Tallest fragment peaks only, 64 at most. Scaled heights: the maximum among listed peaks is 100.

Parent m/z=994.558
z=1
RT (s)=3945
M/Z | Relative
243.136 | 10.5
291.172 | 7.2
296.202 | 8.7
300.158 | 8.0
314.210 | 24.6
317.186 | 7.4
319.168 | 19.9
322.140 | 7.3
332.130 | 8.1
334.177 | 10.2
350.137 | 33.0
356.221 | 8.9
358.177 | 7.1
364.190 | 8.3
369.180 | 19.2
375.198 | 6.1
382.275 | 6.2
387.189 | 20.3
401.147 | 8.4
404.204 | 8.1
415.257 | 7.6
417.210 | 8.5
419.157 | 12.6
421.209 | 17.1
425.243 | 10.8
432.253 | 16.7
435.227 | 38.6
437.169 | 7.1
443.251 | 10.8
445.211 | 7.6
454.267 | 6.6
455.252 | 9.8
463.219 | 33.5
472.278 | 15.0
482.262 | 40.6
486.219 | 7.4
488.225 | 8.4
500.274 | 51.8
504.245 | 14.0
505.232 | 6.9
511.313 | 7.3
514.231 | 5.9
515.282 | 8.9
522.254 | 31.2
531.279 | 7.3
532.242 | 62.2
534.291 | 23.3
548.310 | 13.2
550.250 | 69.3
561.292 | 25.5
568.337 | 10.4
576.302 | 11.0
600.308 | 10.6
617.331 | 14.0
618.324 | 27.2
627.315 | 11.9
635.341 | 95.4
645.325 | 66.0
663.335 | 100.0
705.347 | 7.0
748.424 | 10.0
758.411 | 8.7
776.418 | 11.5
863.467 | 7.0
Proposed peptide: SLIEGYISL
How sure: 80%
Alternatives: SLIEGYISI (20%)
Mass alone cannot separate the I and L versions.
Measured neutral mass: 993.551 Da
Fragment assignments (first sequence):
m/z 300.158: internal-IEG
m/z 314.210: b3
m/z 332.130: internal-EGY-H2O
m/z 334.177: internal-GYI
m/z 350.137: internal-EGY
m/z 356.221: internal-LIE
m/z 364.190: internal-YIS
m/z 415.257: a4
m/z 421.209: internal-GYIS
m/z 425.243: b4-H2O
m/z 443.251: b4
m/z 463.219: internal-IEGY
m/z 472.278: a5
m/z 482.262: b5-H2O
m/z 500.274: b5
m/z 534.291: y5-H2O
m/z 635.341: a6
m/z 645.325: b6-H2O
m/z 663.335: b6
m/z 748.424: a7
m/z 758.411: b7-H2O
m/z 776.418: b7
m/z 863.467: b8

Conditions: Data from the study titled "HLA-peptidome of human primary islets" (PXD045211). The sample was obtained from Homo sapiens. The sample: material: pancreatic islets; clinical group: non-diabetic donor; treatment: none (untreated); extract: HLA class I-bound peptides (W6/32 immunoprecipitation). The peptides under study were measured in the absence of a protease digestion step. Acquired on timsTOF SCP.